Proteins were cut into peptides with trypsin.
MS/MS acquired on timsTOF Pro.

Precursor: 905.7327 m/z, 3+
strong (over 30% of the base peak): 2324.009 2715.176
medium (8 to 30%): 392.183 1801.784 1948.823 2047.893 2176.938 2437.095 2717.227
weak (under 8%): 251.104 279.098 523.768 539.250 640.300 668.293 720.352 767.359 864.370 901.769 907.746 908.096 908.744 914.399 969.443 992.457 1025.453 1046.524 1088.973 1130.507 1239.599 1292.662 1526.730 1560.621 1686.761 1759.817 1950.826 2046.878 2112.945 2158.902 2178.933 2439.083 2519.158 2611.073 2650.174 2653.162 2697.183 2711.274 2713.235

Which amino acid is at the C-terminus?
R (arginine).

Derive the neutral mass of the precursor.
M = (m/z − 1.00728) × 3 = 2714.176 Da.

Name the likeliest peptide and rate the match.
1. DYIFEVM(+15.99)DC(+57.02)SM(+15.99)PLIGEHQVEDR, probability 99%

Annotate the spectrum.
969.443: y8
1292.662: y11
720.352: y12++
1526.730: y13
1686.761: y14
1801.784: y15
1948.823: y16
2047.893: y17
2176.938: y18
1088.973: y18++
2324.009: y19
2437.095: y20
279.098: b2
392.183: b3
539.250: b4
668.293: b5
767.359: b6
914.399: b7
2112.945: y18-CH4SO
251.104: a2
640.300: a5
2715.176: precursor

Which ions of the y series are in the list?
y8, y11, y12, y13, y14, y15, y16, y17, y18, y19 and y20.

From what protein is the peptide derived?
Synapsin-2 (Syn2, Q64332), residues 383 to 404.